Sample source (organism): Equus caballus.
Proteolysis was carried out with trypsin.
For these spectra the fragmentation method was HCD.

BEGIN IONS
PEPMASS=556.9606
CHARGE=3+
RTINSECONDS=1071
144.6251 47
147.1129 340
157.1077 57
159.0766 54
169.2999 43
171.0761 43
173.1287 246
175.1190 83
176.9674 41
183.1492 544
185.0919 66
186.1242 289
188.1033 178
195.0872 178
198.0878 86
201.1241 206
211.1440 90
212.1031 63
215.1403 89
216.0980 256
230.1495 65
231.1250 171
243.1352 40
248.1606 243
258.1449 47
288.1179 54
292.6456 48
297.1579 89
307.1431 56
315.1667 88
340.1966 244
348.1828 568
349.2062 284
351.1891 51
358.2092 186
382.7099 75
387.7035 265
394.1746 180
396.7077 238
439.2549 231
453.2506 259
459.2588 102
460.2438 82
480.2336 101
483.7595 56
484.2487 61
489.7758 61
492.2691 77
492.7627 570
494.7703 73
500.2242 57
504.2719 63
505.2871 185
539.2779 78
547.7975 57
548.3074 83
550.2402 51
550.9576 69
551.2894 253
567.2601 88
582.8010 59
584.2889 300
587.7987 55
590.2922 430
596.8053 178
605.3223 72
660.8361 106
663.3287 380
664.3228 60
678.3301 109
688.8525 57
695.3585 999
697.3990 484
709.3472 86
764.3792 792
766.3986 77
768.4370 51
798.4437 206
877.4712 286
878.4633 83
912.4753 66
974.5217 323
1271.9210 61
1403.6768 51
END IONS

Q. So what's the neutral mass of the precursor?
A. 1667.860 Da. Working: subtract the proton mass 1.00728 from the m/z, then multiply by 3.

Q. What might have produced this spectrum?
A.
1. HGRESKPLTGEQTTK	very high, 99%

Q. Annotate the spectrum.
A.
y1	147.1129
y2	248.1606
y3	349.2062
y6	663.3287
y7	764.3792
y8	877.4712
y9	974.5217
y13^3	492.2691
y14^2	766.3986
b2	195.0872
b3	351.1891
b4	480.2336
b5	567.2601
b6	695.3585
b6^2	348.1828
b7^2	396.7077
b8^2	453.2506
b11^2	596.8053
b12^2	660.8361
y2-H2O	230.1495
y4-H2O	459.2588
y4-NH3	460.2438
b5-NH3	550.2402
b6-NH3	678.3301
b7-H2O^2	387.7035
b9-H2O^2	494.7703
b11-H2O^2	587.7987
parent-H2O^3	550.9576
parent-NH3^3	551.2894
int(TG)	159.0766
int(PL-CO)	183.1492
int(PL)	211.1440
int(LT)	215.1403
int(TGE)	288.1179